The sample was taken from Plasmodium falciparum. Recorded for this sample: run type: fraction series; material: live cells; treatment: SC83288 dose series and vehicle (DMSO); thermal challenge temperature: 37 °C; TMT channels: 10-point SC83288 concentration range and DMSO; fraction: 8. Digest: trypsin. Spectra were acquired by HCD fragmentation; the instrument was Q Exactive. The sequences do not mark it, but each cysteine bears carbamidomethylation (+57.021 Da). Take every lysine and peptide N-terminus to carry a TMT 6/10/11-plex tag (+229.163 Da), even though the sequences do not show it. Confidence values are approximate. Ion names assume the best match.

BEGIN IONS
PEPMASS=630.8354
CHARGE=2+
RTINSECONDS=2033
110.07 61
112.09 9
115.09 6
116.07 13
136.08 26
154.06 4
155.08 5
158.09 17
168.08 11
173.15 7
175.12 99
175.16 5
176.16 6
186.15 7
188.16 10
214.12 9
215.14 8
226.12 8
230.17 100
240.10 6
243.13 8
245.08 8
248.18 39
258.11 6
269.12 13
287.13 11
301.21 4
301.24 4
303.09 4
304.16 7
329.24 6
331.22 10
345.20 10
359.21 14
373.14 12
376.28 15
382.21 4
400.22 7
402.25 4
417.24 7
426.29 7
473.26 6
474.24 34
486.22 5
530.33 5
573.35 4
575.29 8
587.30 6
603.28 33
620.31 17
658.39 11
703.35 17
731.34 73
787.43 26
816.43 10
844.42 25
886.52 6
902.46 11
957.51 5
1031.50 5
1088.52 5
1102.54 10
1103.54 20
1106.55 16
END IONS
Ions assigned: 175.12 [y1+ +R], 304.16 [y2+ +E], 417.24 [y3+ +L], 530.33 [y4+ +I], 658.39 [y5+ +Q], 787.43 [y6+ +E], 902.46 [y7+ +D], 359.21 [b1+ +E], 474.24 [b2+ +D], 603.28 [b3+ +E], 731.34 [b4+ +Q], 844.42 [b5+ +I], 957.51 [b6+ +L], 158.09 [y1-NH3+], 287.13 [y2-NH3+], 400.22 [y3-NH3+], 331.22 [a1+], 575.29 [a3+], 703.35 [a4+], 816.43 [a5+], 215.14 [LE-CO internal], 240.10 [EQ-H2O internal], 243.13 [LE internal], 245.08 [DE internal], 258.11 [EQ internal], 373.14 [DEQ internal], 486.22 [DEQI internal], 112.09 [R-NH3 immonium], 230.17 [cleaved tag]
Candidates:
  EDEQILER | very high, 99%
Modified residues: only the fixed ones
Molecular formula: C50[13C]4H90N13[15N]O20
Theoretical neutral mass: 1259.6560 Da
Precursor error: +0.2 ppm
Share of listed intensity explained: 61%
Bond coverage: 7 of 7
From protein: Rhoptry protein ROP14 (PF3D7_0613300, C6KSX6)
Protein positions: 1105-1112
Species: Plasmodium falciparum
Precursor neutral mass: 1259.656 Da